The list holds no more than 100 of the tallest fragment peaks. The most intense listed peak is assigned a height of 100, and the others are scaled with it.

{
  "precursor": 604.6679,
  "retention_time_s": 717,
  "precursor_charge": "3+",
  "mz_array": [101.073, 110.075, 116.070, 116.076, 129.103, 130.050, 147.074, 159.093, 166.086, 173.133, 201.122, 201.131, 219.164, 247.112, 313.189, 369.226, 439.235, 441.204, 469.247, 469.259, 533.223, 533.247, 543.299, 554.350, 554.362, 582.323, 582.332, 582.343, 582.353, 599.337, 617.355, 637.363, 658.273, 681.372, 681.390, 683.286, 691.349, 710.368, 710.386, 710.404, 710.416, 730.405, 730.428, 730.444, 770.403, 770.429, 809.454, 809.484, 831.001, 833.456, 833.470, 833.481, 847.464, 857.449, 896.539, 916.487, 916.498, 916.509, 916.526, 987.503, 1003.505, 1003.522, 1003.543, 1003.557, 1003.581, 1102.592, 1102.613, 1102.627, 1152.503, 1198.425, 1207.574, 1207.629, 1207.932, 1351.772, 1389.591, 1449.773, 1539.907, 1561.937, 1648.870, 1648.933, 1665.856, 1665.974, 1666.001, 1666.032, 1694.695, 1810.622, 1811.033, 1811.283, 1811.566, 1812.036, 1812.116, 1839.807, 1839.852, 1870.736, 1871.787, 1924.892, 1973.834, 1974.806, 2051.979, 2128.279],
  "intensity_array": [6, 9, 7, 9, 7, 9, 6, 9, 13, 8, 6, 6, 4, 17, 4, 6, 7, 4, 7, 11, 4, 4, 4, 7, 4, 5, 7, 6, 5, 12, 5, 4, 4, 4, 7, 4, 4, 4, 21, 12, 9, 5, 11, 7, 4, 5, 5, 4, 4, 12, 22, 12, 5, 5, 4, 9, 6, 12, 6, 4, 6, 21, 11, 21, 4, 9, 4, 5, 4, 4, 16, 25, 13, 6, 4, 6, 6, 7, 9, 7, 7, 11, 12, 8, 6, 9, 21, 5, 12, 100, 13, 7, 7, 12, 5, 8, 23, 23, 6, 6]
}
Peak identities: 147.074: y1 +Q, 730.428: y6, 916.498: y7 +W, 1003.522: y8 +S, 1102.592: y9 +V, 469.247: b4, 582.332: b5 +I, 710.386: b6 +Q, 809.454: b7 +V, 1351.772: b11, 833.456: b14++ +EGK, 130.050: y1-NH3, 599.337: y5-H2O, 543.299: y9-NH3++, 1648.870: b14-NH3, 313.189: a3, 101.073: imm(Q), 159.093: imm(W)
Likeliest peptide: SPRQIQVSWLREGKQ (almost certain)
Modifications: none
Formula: C79H130N26O23
Error: +0.9 ppm
Share of listed intensity explained: 18%
Backbone bonds with an ion: 8 of 14
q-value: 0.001
Source protein: Immunoglobulin heavy constant mu (IGHM, P01871)
Protein's organism: Homo sapiens
Measured neutral mass: 1810.982 Da
Residues the ladder does not order: S1-Q4, L10-R11, E12-K14

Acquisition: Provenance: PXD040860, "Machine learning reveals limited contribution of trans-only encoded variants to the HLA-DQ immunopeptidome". The sample is from Homo sapiens. Data were acquired on peptides that had not been treated with a protease. Acquired on TripleTOF 5600.